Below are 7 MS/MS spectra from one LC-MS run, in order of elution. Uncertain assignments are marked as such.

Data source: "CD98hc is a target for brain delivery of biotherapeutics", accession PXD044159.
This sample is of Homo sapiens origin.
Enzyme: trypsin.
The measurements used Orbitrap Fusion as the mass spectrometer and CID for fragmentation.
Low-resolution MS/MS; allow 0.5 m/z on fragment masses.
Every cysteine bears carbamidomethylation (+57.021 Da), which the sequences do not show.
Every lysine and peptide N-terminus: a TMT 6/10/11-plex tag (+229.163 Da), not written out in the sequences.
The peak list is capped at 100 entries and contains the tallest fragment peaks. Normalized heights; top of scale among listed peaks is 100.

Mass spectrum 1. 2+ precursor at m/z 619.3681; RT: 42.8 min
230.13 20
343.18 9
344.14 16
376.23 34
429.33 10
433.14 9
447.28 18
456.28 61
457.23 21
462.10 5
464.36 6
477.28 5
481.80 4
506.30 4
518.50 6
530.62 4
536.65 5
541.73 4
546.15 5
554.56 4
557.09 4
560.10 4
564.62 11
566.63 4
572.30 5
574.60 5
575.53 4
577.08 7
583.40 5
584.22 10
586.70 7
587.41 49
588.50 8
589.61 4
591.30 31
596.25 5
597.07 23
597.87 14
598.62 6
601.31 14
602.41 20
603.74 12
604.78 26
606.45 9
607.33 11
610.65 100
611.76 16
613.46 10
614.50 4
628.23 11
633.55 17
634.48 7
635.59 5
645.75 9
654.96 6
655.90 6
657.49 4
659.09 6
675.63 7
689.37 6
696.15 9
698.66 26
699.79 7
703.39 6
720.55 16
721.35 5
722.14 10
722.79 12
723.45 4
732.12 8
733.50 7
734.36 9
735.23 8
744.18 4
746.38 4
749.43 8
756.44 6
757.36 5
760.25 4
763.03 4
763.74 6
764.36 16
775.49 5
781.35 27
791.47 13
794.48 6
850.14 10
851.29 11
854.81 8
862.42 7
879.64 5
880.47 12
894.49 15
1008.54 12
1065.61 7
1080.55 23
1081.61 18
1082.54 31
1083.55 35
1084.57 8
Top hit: NLGNYAK, probable
Annotated peaks: 344.14 -> b1, 376.23 -> y1, 429.33 -> a2 or y2-H2O, 447.28 -> y2, 457.23 -> b2, 610.65 -> prec-H2O++, 628.23 -> b4, 764.36 -> y5-NH3, 781.35 -> y5, 791.47 -> b5, 862.42 -> b6, 894.49 -> y6

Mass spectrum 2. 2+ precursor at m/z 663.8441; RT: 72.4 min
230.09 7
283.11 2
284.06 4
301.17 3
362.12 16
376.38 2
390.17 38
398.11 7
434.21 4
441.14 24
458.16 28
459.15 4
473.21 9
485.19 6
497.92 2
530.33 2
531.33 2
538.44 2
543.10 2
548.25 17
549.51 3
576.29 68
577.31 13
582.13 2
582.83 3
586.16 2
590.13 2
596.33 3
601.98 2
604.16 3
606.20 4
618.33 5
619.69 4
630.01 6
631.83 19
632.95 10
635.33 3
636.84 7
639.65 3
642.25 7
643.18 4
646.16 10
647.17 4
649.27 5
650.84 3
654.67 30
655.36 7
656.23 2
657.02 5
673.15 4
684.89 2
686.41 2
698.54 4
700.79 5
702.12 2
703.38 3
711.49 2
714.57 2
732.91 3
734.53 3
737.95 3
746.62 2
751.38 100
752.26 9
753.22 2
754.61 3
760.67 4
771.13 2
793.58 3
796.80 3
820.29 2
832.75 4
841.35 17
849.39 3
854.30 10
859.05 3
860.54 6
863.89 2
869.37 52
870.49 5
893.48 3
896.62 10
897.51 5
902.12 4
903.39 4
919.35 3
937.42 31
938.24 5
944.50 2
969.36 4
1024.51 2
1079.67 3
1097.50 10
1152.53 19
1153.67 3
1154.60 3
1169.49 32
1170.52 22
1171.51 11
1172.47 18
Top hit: CWPPVPGER, uncertain
Annotated peaks: 362.12 -> a1, 390.17 -> b1, 441.14 -> y4-NH3, 458.16 -> y4, 459.15 -> y4 M+1, 548.25 -> a2, 576.29 -> b2, 577.31 -> b2 M+1, 654.67 -> prec-H2O++, 751.38 -> y7, 752.26 -> y7 M+1, 869.37 -> b5, 870.49 -> b5 M+1, 937.42 -> y8, 938.24 -> y8 M+1, 1152.53 -> b8, 1153.67 -> b8 M+1

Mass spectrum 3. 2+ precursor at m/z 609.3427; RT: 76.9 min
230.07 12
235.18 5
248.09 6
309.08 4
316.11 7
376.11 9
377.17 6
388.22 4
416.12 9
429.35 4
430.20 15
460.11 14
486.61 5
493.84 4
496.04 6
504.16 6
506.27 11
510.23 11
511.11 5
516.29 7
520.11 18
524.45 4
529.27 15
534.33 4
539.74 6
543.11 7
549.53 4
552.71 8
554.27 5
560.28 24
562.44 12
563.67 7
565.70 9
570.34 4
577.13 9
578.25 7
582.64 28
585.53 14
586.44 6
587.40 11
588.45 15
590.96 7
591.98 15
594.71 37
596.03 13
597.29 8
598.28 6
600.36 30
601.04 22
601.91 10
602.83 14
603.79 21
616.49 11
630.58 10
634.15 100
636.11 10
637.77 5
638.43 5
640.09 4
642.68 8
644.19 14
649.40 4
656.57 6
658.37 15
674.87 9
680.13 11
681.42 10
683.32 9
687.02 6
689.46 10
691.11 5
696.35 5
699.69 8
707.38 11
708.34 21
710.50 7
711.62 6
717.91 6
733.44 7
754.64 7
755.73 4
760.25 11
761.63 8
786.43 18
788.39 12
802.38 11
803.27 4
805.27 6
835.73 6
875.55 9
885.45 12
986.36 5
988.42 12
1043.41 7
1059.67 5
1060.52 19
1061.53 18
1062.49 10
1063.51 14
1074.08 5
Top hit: WIEQVTGR, probable
Annotated peaks: 316.11 -> y3-NH3, 388.22 -> a1, 416.12 -> b1, 529.27 -> b2, 560.28 -> y5, 600.36 -> prec-H2O++, 658.37 -> b3, 689.46 -> y6, 786.43 -> b4, 802.38 -> y7, 803.27 -> y7 M+1, 885.45 -> b5

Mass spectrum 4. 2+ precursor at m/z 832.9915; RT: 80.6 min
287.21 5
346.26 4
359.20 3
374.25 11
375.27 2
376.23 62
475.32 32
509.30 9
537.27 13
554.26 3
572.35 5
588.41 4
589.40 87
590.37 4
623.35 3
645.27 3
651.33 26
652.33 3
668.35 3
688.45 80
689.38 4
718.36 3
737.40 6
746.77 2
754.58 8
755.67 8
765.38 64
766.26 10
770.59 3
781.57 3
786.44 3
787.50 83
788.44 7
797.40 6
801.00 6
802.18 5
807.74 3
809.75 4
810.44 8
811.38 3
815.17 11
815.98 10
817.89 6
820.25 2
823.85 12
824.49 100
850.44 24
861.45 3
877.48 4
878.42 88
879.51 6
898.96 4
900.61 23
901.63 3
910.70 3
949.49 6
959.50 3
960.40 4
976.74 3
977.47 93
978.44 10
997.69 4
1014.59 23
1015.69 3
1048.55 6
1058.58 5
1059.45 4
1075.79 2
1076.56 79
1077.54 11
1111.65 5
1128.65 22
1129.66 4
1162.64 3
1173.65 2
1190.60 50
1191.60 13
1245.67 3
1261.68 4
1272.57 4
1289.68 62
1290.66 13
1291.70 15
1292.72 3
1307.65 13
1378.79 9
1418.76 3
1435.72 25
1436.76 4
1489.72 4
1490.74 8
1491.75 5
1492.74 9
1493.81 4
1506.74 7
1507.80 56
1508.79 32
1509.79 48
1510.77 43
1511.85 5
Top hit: GSYNNIVVNVK, secure
Annotated peaks: 287.21 -> b1, 346.26 -> a2, 359.20 -> y1-NH3, 374.25 -> b2, 375.27 -> b2 M+1, 376.23 -> y1, 475.32 -> y2, 509.30 -> a3, 537.27 -> b3, 572.35 -> y3-NH3, 589.40 -> y3, 590.37 -> y3 M+1, 623.35 -> a4, 651.33 -> b4, 652.33 -> b4 M+1, 688.45 -> y4, 689.38 -> y4 M+1, 737.40 -> a5, 765.38 -> b5, 766.26 -> b5 M+1, 787.50 -> y5, 788.44 -> y5 M+1, 823.85 -> prec-H2O++, 850.44 -> a6, 861.45 -> b6-NH3, 878.42 -> b6, 879.51 -> b6 M+1, 900.61 -> y6, 901.63 -> y6 M+1, 949.49 -> a7, 959.50 -> b7-H2O, 960.40 -> b7-NH3, 977.47 -> b7, 978.44 -> b7 M+1, 997.69 -> y7-NH3, 1014.59 -> y7, 1015.69 -> y7 M+1, 1048.55 -> a8, 1058.58 -> b8-H2O, 1076.56 -> b8, 1077.54 -> b8 M+1, 1111.65 -> y8-NH3, 1128.65 -> y8, 1129.66 -> y8 M+1, 1162.64 -> a9, 1173.65 -> b9-NH3, 1190.60 -> b9, 1191.60 -> b9 M+1, 1261.68 -> a10, 1272.57 -> b10-NH3, 1289.68 -> b10, 1290.66 -> b10 M+1, 1291.70 -> y9, 1292.72 -> y9 M+1, 1378.79 -> y10

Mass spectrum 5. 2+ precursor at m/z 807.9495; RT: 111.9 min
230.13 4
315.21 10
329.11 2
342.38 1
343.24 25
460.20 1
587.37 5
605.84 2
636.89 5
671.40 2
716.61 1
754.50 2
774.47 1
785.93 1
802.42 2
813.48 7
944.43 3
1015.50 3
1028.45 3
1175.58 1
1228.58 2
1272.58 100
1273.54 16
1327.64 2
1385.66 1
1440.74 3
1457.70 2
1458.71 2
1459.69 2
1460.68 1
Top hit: IPCAMPETVVIR, secure
Annotated peaks: 315.21 -> a1, 343.24 -> b1, 587.37 -> y5, 636.89 -> y11++, 671.40 -> b4, 802.42 -> b5, 813.48 -> y7, 944.43 -> y8, 1015.50 -> y9, 1028.45 -> b7, 1228.58 -> b9, 1272.58 -> y11, 1273.54 -> y11 M+1, 1327.64 -> b10, 1440.74 -> b11

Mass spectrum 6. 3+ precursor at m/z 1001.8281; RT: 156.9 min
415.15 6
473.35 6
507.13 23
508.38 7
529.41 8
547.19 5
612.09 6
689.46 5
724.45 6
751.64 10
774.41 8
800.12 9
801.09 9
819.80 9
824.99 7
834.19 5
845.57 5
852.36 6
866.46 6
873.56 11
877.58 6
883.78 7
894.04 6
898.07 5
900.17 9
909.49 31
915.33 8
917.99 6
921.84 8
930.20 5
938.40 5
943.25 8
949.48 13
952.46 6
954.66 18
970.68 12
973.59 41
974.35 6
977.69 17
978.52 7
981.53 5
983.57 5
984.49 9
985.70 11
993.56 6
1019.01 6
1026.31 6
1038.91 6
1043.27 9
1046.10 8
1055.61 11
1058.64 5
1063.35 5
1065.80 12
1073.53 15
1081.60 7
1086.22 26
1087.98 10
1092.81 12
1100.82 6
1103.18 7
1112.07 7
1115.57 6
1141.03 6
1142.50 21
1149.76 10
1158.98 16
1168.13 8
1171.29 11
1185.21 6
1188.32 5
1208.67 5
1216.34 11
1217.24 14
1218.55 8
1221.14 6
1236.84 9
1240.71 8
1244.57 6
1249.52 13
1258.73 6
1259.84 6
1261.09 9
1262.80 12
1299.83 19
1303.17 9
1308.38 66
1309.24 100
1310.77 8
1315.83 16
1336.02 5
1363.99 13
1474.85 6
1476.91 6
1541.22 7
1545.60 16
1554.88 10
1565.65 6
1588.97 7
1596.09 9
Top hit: no peptide assigned

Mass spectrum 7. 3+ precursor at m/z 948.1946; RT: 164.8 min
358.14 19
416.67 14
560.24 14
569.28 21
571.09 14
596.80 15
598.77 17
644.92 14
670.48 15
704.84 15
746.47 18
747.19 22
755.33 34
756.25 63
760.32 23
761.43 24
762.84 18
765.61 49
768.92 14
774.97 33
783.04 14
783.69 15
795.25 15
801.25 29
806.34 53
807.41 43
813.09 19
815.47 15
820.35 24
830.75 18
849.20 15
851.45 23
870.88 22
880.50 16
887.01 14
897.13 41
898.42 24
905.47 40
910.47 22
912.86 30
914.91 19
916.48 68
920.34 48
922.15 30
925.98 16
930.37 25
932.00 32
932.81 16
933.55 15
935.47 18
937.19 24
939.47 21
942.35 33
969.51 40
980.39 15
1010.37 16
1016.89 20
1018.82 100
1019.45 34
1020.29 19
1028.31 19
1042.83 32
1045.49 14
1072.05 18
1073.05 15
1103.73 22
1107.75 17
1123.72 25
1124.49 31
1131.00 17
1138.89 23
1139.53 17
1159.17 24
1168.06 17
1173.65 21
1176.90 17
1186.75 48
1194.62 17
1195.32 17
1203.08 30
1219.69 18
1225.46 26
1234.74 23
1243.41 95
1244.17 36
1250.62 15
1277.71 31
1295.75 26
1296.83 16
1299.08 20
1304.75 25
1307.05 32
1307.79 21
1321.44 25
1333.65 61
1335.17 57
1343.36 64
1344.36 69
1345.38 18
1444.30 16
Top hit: QIGYDVLAEDTITALLHNNRK, secure
Annotated peaks: 358.14 -> b1 or y1-H2O, 704.84 -> y10++, 755.33 -> y11++, 760.32 -> y4, 765.61 -> b12-H2O++, 806.34 -> b5, 813.09 -> y12++, 880.50 -> y5-NH3, 905.47 -> b6, 912.86 -> y14++, 942.35 -> prec-H2O+++, 969.51 -> y15++, 1019.45 -> y16++, 1123.72 -> y7, 1186.75 -> y19++, 1194.62 -> y8, 1243.41 -> y20++, 1295.75 -> y9, 1296.83 -> y9 M+1, 1333.65 -> b10